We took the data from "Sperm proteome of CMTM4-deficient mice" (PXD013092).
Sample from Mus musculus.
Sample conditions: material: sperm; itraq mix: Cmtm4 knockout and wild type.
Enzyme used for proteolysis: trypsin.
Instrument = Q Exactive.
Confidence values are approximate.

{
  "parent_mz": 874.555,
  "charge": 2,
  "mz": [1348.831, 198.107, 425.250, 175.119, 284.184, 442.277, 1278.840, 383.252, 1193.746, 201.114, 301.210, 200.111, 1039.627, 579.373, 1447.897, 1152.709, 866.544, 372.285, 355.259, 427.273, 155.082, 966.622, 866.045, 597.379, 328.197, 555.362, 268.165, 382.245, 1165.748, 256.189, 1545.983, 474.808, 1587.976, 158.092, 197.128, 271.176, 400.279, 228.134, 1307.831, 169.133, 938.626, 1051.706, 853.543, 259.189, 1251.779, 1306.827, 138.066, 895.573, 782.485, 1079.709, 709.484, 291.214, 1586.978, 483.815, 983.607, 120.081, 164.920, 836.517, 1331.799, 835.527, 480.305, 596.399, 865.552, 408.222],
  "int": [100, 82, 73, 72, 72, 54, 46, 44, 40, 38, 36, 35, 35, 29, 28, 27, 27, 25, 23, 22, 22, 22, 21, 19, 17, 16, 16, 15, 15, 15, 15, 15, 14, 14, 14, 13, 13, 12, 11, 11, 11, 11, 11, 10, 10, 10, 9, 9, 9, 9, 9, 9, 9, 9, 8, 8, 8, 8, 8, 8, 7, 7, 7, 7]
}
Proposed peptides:
#1 (itraq4)-RVPVLGSLLNLPGIR 99%
Modified residues: an iTRAQ 4-plex tag on the N-terminus
Share of listed intensity explained: 74%
Bond coverage: 11 of 14
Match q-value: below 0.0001
Protein's organism: Mus musculus
Observed mass: 1747.095 Da
Residues whose order the peaks leave open: G6-S7, P12-I14
Peak annotations:
  1348.831 y13
  425.250 y4-NH3
  175.119 y1
  442.277 y4
  1278.840 a11
  383.252 b2-NH3
  1193.746 b10
  301.210 b1
  1039.627 y10
  579.373 b4-NH3
  1447.897 y14
  1152.709 y11
  866.544 precursor-NH3++ isotope
  372.285 a2
  427.273 b7++
  155.082 internal PG
  966.622 b8
  866.045 precursor-NH3++
  597.379 b10++
  328.197 y3-NH3
  555.362 y5
  268.165 internal LPG
  1165.748 a10
  474.808 b8-H2O++
  158.092 y1-NH3
  197.128 internal VP
  271.176 y2-NH3
  400.279 b2
  228.134 internal LN
  1307.831 b11 isotope
  169.133 internal VP-CO
  938.626 a8
  1051.706 a9
  853.543 b7
  1251.779 y12
  1306.827 b11
  895.573 y8
  782.485 y7
  1079.709 b9
  709.484 b5
  483.815 b8++
  836.517 b7-NH3
  1331.799 y13-NH3
  835.527 b7-H2O
  480.305 b3-NH3
  596.399 b4
  865.552 precursor-H2O++